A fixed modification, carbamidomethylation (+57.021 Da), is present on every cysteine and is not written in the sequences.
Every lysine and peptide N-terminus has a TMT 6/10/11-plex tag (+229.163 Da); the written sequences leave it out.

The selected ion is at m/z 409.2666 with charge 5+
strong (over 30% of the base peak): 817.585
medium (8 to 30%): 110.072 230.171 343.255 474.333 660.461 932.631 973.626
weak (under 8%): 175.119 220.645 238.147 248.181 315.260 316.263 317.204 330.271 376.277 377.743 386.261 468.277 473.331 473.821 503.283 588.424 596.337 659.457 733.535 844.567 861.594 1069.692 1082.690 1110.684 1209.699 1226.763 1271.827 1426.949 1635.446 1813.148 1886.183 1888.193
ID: SWIKHAQKK [near certain]
Modified residues: only the fixed ones; Calculated mass: 2041.2972 Da; Mass error: -0.3 ppm; Explained intensity: 32%; Cleavages seen: 8 of 8; Order not fixed by the main ion series: none
Peaks accounted for:
376.277	y1 +K
733.535	y2 +K
861.594	y3 +Q
932.631	y4 +A
1069.692	y5 +H
1426.949	y6 +K
317.204	b1 +S
503.283	b2 +W
973.626	b4 +IK
1110.684	b5 +H
844.567	y3-NH3
1082.690	a5
110.072	imm H
230.171	whole tag

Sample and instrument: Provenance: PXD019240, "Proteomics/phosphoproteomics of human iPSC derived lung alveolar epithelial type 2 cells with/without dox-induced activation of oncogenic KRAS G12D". The origin of the sample is Homo sapiens. Conditions of this sample: strain: iPSC line with NKX2-1 GFP and SFTPC tdTomato reporters; material: iPSC-derived alveolar epithelial type 2 cells; genotype: doxycycline-inducible KRAS G12D in AAVS1; extract: whole proteome; tmt mix: doxycycline vs vehicle. Protein digestion was performed with trypsin. The instrument was Q Exactive HF-X. Fragments with a clear isotope pattern were recalculated as singly charged ions.